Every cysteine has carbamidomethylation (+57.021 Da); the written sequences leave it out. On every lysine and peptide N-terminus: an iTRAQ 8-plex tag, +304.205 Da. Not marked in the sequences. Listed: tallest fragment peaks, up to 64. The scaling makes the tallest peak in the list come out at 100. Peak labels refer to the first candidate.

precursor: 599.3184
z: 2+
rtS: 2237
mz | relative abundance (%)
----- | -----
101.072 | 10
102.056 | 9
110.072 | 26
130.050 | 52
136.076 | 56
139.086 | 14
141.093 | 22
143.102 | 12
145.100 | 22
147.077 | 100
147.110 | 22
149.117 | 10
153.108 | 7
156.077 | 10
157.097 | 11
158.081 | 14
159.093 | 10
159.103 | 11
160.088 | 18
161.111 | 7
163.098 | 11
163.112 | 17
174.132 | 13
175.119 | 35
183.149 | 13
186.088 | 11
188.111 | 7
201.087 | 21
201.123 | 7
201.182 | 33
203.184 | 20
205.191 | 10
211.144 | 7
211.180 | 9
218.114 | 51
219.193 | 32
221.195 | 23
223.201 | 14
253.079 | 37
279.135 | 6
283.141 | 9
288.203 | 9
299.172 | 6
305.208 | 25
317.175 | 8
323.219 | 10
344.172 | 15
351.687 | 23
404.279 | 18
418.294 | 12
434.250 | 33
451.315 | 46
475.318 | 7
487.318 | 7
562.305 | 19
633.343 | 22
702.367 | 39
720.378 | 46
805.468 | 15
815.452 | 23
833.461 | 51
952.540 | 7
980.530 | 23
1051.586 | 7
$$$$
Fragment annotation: {"147.077": "y1", "218.114": "y2", "434.250": "b1", "562.305": "b2", "633.343": "b3", "720.378": "b4", "833.461": "b5", "980.530": "b6", "1051.586": "b7", "130.050": "y1-NH3", "201.087": "y2-NH3", "702.367": "b4-H2O", "815.452": "b5-H2O", "805.468": "a5", "952.540": "a6", "101.072": "imm Q", "102.056": "imm E", "305.208": "tag ion"}
Likeliest peptide: EQASLFAQ, confident
Mods: only the fixed ones
Precursor error: -10.1 ppm
Matched intensity: 43%
Peptide ends: one end was not made by the enzyme
Residues whose order the peaks leave open: none

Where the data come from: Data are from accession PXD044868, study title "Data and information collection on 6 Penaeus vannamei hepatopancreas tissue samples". In terms of species, the sample is from Penaeus vannamei. Sample details: material: hepatopancreas; treatment: white spot syndrome virus infection; time: 12 h post infection. Protein cleavage by trypsin. MS instrument: Q Exactive HF.